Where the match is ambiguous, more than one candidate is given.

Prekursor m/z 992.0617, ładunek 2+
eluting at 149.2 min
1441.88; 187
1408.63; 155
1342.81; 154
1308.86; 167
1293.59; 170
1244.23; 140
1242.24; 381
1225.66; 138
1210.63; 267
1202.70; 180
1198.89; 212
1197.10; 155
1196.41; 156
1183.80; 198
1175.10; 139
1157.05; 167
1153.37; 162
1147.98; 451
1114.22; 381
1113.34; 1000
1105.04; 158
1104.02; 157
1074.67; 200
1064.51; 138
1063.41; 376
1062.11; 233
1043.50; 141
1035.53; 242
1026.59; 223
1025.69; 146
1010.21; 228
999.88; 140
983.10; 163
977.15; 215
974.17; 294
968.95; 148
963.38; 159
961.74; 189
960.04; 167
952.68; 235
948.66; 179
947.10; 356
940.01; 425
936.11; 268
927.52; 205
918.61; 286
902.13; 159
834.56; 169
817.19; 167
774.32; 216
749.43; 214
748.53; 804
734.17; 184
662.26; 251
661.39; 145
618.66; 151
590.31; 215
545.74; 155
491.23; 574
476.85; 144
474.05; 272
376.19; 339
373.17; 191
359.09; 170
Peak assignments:
m/z 1063.41: b7
m/z 376.19: y1
m/z 474.05: b2
m/z 1210.63: b8
m/z 1035.53: y7
m/z 359.09: b1
m/z 983.10: precursor-H2O²⁺
m/z 1064.51: b7+i
Possible peptides:
* [TMT6plex]-EDFTLLDFINAVK[TMT6plex] (90%)
Monoisotopic mass: 1982.1130 Da
Mass error: -2.1 ppm
Share of listed intensity explained: 13%
Protein: Ubiquitin-like modifier-activating enzyme 6 (UBA6, A0AVT1)
Position in protein: 964-976
Observed mass: 1982.109 Da
Residues whose order the peaks leave open: F3-L6, I9-V12

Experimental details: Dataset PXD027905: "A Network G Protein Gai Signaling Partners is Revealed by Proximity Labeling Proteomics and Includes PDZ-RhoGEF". The sample was taken from Homo sapiens. The study used BioID2 proximity labeling in intact cells to find proteins that selectively interact with the GTP-bound (active) form of Gαi1. Biotinylated proteins from cells expressing BioID2-tagged Gαi1 constructs, including a constitutively active mutant, were compared by TMT 10-plex quantitative proteomics. All conditions are multiplexed in one pooled, fractionated sample. Digested with trypsin. These are CID spectra acquired on Orbitrap Fusion. Fragments were measured at unit resolution, so match them within 0.5 m/z.